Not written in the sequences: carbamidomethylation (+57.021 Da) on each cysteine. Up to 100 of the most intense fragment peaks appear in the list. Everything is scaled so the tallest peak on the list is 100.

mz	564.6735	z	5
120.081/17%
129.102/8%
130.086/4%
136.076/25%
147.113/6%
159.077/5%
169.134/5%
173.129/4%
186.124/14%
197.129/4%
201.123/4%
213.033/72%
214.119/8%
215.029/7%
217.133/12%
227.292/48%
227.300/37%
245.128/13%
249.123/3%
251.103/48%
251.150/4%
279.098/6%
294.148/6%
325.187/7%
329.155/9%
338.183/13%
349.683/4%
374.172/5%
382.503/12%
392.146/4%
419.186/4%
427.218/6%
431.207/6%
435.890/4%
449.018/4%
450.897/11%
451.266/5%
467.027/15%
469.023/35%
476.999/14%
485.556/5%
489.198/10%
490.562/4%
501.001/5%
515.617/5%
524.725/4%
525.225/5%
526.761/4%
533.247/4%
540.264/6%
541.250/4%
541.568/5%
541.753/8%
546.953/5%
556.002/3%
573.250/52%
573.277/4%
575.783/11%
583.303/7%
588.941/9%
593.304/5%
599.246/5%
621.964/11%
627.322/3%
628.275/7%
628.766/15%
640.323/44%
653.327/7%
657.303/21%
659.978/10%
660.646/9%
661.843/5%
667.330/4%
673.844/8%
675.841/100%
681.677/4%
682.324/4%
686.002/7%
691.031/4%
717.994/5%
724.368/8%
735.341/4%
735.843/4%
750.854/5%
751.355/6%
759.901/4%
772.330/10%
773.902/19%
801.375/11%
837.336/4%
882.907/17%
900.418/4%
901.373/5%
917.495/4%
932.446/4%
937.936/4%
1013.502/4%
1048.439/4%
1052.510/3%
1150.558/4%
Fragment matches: 147.113 (y1), 294.148 (y2), 431.207 (y3), 657.303 (y5), 329.155 (y5^2+), 772.330 (y6), 901.373 (y7), 1048.439 (y8), 524.725 (y8^2+), 573.250 (y9^2+), 382.503 (y9^3+), 735.341 (y12^2+), 490.562 (y12^3+), 201.123 (b2), 338.183 (b3), 451.266 (b4), 653.327 (b6), 1052.510 (b9), 526.761 (b9^2+), 583.303 (b10^2+), 640.323 (b11^2+), 427.218 (b11^3+), 675.841 (b12^2+), 450.897 (b12^3+), 724.368 (b13^2+), 773.902 (b14^2+), 129.102 (y1-18), 130.086 (y1-17), 593.304 (y5-64), 541.250 (y9-64^2+), 628.275 (y10-18^2+), 628.766 (y10-17^2+), 932.446 (y16-18^2+), 217.133 (b4-18^2+), 667.330 (b12-17^2+), 173.129 (a2), 169.134 (int(PV-28)), 197.129 (int(PV)), 245.128 (int(PF)), 251.150 (int(IH)), 325.187 (int(PVQ)), 374.172 (int(PFE)), 392.146 (int(FED)), 489.198 (int(PFED)), 120.081 (Imm-F), 525.225 (y8^2+ isotope), 735.843 (y12^2+ isotope)
Best candidate: SIHLSDERNLNAPVQPFEDPEHM[+15.9949]K - almost certain, 99%
Modified residues: oxidation on M23; Formula: C121H187N35O41S; Intensity explained: 48%; Bonds covered: 18 of 23; Taxon: Homo sapiens; Order not shown by the fragments: S1-I2, S5-D6, E7-N9, P20-E21

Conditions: The sample was obtained from Homo sapiens. enzyme=trypsin. Instrument: Orbitrap Exploris 480, HCD.